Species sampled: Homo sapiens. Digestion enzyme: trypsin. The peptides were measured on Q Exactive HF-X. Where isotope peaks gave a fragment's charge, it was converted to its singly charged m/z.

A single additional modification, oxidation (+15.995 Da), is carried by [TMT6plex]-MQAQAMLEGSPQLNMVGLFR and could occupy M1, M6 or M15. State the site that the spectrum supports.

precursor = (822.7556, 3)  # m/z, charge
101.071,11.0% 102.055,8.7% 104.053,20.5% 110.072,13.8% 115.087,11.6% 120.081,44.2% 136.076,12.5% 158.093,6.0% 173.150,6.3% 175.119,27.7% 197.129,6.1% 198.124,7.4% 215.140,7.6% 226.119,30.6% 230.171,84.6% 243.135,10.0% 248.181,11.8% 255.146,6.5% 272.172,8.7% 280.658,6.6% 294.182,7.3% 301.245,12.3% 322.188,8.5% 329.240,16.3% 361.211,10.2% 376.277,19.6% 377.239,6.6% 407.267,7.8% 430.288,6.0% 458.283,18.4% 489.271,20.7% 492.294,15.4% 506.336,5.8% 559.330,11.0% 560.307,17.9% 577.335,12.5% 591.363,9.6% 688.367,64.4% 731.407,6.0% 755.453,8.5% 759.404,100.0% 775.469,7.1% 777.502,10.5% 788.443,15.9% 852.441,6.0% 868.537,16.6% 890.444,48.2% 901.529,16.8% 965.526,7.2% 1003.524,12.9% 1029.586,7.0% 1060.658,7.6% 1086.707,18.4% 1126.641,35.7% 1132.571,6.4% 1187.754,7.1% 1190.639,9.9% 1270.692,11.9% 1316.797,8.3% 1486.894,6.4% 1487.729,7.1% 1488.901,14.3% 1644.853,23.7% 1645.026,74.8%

Site = M15; peptide = [TMT6plex]-MQAQAMLEGSPQLNM[Oxidation]VGLFR. Putting the modification on M15 matches b6 at 890.444, b7 at 1003.524 and y10 at 1190.639; putting it on M6 does not. b4 at 688.367, b5 at 759.404 and b6 at 890.444 will fit M15 but will not fit M1.

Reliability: very high, 99%
Fragment assignments: {"b5": 759.404, "intact tag": 230.171, "b4": 688.367, "b6": 890.444, "immonium F": 120.081, "y10-CH4SO": 1126.641, "y1": 175.119, "b2": 489.271, "immonium M": 104.053, "b3": 560.307, "y8-CH4SO": 901.529, "y7-CH4SO": 788.443, "y4": 492.294, "b7": 1003.524, "y12-CH4SO": 1270.692, "immonium Q": 101.071, "b1": 361.211, "y10": 1190.639, "y5": 591.363, "immonium E": 102.055, "y2": 322.188, "y8": 965.526, "y9-CH4SO": 1029.586, "b8": 1132.571, "a5": 731.407, "y7": 852.441, "y1-NH3": 158.093}